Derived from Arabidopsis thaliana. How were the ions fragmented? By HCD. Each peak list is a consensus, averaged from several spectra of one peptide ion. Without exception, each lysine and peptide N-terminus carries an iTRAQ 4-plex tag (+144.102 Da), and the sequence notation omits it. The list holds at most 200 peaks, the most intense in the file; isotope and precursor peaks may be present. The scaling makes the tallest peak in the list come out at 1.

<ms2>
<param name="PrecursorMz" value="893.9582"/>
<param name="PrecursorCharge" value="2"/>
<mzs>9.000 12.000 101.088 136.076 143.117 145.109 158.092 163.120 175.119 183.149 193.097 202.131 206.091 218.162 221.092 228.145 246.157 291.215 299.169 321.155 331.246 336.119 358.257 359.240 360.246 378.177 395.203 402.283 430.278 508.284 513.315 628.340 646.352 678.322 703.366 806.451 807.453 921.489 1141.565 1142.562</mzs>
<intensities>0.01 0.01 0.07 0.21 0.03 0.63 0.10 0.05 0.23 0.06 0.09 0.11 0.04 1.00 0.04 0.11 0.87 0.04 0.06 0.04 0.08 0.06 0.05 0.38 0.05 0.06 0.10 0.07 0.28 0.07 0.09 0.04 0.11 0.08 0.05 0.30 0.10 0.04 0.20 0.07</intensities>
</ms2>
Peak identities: [(175.12, "y1 +R"), (395.20, "y3 +GY"), (508.28, "y4 +I"), (806.45, "y7 +AVQ"), (1141.57, "y10 +GYD"), (246.16, "b1 +T"), (359.24, "b2 +L"), (430.28, "b3 +A"), (646.35, "b5 +TD"), (158.09, "y1-NH3"), (321.16, "y2-NH3"), (378.18, "y3-NH3"), (513.32, "b4-H2O"), (628.34, "b5-H2O"), (218.16, "a1"), (331.25, "a2"), (402.28, "a3"), (193.10, "int(GY-CO)"), (221.09, "int(GY)"), (299.17, "int(AVQ)"), (336.12, "int(DGY)"), (136.08, "imm Y"), (145.11, "whole tag"), (360.25, "b2 isotope"), (807.45, "y7 isotope"), (1142.56, "y10 isotope")]
Rank 1: TLATDGYDAVQIGYR - 0.99
Monoisotopic mass: 1785.9019 Da; Intensity explained: 88%; Bond coverage: 8 of 14; Species: Arabidopsis thaliana; Stretches of unproven order: T4-D5, G6-D8, A9-Q11, G13-Y14